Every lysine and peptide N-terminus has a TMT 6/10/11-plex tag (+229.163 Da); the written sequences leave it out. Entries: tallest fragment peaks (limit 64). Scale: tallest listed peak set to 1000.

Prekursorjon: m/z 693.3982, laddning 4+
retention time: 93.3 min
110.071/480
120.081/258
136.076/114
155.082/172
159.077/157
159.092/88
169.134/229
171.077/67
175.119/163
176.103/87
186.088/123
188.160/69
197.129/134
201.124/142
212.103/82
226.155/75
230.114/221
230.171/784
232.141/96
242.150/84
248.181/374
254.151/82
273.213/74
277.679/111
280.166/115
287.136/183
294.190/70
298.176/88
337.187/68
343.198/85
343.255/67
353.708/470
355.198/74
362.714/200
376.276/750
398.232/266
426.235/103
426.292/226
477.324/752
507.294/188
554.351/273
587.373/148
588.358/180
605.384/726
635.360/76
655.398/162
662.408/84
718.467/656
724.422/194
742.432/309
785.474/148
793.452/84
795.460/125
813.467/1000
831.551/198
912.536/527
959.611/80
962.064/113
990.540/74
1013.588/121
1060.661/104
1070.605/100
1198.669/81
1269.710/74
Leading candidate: PVQTSAVTGQASTGPVTQIIQTK
Certainty: 0.99
Formula: C115[13C]8H210N30[15N]2O39 | Calculated mass: 2769.5642 Da | Precursor error: -0.2 ppm | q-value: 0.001 | Residues the ladder does not order: P1-V2, S12-V16
What each peak is:
ion	m/z
internal GP	155.082
internal SA	159.077
internal PV-CO	169.134
internal GQ	186.088
internal PV	197.129
internal VT	201.124
internal QT-H2O	212.103
internal QT	230.114
intact tag	230.171
internal QI	242.150
internal GPV	254.151
internal PVT-H2O	280.166
internal TGQ	287.136
y3-H2O++	294.190
internal PVT	298.176
internal TQI	343.198
internal TGPV	355.198
y1	376.276
internal PVTQ	426.235
b2	426.292
y2	477.324
b3	554.351
y3-H2O	587.373
y3-NH3	588.358
y3	605.384
b4	655.398
y4	718.467
b5-H2O	724.422
b5	742.432
a6	785.474
b6-H2O	795.460
b6	813.467
y5	831.551
b7	912.536
y6	959.611
b8	1013.588
y7	1060.661
b9	1070.605
b10	1198.669
b11	1269.710

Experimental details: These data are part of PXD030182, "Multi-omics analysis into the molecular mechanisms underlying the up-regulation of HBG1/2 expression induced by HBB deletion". The material is from Homo sapiens. Enzyme used for proteolysis: trypsin. Fragment spectra were generated by HCD and measured on LTQ Orbitrap.